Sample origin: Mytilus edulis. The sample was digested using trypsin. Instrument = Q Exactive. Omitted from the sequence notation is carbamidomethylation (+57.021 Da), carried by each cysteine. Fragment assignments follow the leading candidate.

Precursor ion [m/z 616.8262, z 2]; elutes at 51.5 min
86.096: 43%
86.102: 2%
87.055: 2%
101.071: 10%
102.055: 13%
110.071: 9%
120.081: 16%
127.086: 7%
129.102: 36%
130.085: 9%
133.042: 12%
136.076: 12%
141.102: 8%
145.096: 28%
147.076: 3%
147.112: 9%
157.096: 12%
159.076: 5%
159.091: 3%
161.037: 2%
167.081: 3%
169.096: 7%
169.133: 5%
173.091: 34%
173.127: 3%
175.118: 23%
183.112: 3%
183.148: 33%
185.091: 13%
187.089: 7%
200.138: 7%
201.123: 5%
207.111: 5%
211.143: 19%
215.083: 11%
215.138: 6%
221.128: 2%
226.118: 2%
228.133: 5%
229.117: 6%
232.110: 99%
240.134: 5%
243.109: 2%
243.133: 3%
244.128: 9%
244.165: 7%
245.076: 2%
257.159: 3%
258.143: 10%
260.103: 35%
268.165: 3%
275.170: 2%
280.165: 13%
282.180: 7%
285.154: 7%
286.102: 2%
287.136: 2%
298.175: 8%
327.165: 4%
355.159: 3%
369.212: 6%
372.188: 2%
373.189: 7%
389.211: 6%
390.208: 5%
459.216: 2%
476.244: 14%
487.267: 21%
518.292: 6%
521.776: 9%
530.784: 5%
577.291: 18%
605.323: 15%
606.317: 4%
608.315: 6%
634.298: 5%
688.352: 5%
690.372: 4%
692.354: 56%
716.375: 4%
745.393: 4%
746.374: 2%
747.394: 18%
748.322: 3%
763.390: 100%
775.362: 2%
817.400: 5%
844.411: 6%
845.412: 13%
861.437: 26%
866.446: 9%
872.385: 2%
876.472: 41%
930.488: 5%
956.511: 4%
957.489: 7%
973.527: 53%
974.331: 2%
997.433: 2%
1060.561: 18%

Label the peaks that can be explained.
175.118 y1, 518.292 y4, 605.323 y5, 692.354 y6, 763.390 y7, 876.472 y8, 973.527 y9, 487.267 y9++, 1060.561 y10, 530.784 y10++, 173.091 b2, 287.136 y2-NH3, 521.776 y10-H2O++, 145.096 a2, 608.315 p-NH3++, 157.096 int. SP-CO, 159.076 int. AS, 167.081 int. SP-H2O, 183.148 int. PL-CO, 185.091 int. SP, 211.143 int. PL, 215.138 int. TL, 243.133 int. LE, 280.165 int. SPL-H2O, 282.180 int. PLA, 298.175 int. SPL, 369.212 int. ASPL, 86.096 Imm-L/I, 102.055 Imm-E

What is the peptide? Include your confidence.
TASPLASSTLER
Posterior probability: 0.99